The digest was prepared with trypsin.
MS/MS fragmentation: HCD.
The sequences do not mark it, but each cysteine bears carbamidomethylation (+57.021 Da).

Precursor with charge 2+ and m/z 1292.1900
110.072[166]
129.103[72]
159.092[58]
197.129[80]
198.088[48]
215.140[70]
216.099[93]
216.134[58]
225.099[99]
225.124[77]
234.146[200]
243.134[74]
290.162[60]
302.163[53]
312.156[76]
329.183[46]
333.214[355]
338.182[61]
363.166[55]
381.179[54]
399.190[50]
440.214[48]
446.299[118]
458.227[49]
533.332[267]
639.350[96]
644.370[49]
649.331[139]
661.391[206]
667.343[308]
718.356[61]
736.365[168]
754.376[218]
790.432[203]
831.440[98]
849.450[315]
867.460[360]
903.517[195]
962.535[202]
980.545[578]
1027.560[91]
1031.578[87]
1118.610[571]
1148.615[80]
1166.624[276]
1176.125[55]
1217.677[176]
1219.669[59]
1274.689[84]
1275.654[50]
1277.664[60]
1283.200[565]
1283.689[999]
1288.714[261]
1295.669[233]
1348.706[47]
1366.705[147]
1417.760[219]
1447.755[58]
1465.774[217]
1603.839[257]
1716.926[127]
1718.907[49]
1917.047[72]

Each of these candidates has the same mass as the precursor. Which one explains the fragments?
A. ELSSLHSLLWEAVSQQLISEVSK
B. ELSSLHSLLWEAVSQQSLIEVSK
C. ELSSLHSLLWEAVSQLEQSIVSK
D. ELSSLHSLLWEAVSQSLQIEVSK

Answer C: ELSSLHSLLWEAVSQLEQSIVSK.

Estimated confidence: 99%
Fragment ions: 110.072 = H immonium | 129.103 = y1-H2O | 159.092 = W immonium | 198.088 = internal SQ-H2O | 215.140 = a2 | 216.099 = internal SQ | 216.134 = y2-H2O | 225.099 = internal HS | 225.124 = b2-H2O | 234.146 = y2 | 243.134 = b2 | 312.156 = b3-H2O | 329.183 = internal SQL | 333.214 = y3 | 338.182 = internal SLH | 399.190 = b4-H2O | 446.299 = y4 | 458.227 = internal SQLE | 533.332 = y5 | 639.350 = a6 | 644.370 = y6-NH3 | 649.331 = b6-H2O | 661.391 = y6 | 667.343 = b6 | 736.365 = b7-H2O | 754.376 = b7 | 790.432 = y7 | 849.450 = b8-H2O | 867.460 = b8 | 903.517 = y8 | 962.535 = b9-H2O | 980.545 = b9 | 1027.560 = y18++ | 1031.578 = y9 | 1118.610 = y10 | 1148.615 = b10-H2O | 1166.624 = b10 | 1217.677 = y11 | 1277.664 = b11-H2O | 1283.689 = parent-NH3++ | 1288.714 = y12 | 1295.669 = b11 | 1348.706 = b12-H2O | 1366.705 = b12 | 1417.760 = y13 | 1447.755 = b13-H2O | 1465.774 = b13 | 1603.839 = y14 | 1716.926 = y15 | 1917.047 = y17